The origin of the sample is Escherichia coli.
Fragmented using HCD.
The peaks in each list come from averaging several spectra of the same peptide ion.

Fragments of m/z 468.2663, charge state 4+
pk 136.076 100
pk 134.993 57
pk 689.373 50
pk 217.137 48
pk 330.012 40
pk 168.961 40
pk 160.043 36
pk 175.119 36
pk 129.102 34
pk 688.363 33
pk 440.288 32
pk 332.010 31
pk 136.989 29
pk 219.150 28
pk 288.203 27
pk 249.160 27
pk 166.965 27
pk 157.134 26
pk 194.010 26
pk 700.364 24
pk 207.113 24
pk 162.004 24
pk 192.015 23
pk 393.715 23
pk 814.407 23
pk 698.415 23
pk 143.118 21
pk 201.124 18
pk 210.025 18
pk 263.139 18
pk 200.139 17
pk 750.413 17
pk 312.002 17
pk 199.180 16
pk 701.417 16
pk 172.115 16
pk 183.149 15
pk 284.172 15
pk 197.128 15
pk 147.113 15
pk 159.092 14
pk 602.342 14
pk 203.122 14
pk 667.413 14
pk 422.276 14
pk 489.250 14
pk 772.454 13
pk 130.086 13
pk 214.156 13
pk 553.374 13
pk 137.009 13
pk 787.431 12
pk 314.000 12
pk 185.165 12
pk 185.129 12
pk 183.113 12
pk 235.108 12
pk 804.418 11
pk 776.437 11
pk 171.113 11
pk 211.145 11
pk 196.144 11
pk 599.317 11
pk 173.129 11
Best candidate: KPLTINLLYNTSDLHK (confidence 0.99)
Modified residues: none; Monoisotopic mass: 1869.0360 Da; Cleavages seen: 8 of 15; Protein's organism: Escherichia coli; Order not shown by the fragments: K1-T4, L7-Y9, S12-L14
Explained peaks:
- y1, 147.11
- y2, 284.17
- y5, 599.32
- y6, 700.36
- y7, 814.41
- b4, 440.29
- b5, 553.37
- b6, 667.41
- y1-H2O, 129.10
- y1-NH3, 130.09
- b4-H2O, 422.28
- immonium Y, 136.08